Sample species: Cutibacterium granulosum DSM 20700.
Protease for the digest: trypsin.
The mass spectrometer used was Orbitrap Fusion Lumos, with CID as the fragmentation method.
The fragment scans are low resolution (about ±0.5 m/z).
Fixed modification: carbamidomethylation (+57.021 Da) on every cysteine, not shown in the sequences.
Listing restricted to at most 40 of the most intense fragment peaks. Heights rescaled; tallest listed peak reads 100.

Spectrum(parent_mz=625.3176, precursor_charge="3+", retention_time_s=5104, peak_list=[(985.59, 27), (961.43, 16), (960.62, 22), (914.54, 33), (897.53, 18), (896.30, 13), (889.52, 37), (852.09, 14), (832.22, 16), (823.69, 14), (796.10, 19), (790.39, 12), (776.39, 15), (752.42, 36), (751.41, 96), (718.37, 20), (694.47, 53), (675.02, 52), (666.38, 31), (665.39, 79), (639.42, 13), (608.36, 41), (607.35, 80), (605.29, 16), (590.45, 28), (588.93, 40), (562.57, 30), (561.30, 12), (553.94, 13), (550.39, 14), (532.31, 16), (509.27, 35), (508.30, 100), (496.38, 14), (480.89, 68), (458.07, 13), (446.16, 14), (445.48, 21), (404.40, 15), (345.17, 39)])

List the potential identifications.
KDMAMQAIAYGSVYVAR (prob. 99%)

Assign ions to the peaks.
mz,ion
508.30,y4
751.41,y7
607.35,y5
480.89,b9^2+
694.47,y6
675.02,b13-H2O^2+
608.36,y5 13C
345.17,y3
889.52,b8
752.42,y7 13C
509.27,y4 13C
914.54,y8
562.57,b10^2+
985.59,y9
960.62,b9
445.48,b8^2+
897.53,y8-NH3
961.43,b9 13C
776.39,b7
446.16,b4
458.07,y8^2+

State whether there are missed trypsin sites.
Missed cleavages: 1; C-terminal to K1.

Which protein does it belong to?
Pyruvate-flavodoxin oxidoreductase (L860_08700, A0A9X5R0A4), residues 1034 to 1050; the same sequence is also encoded elsewhere (other genes: 1).

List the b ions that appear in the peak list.
b4, b7, b8, b9 and b10.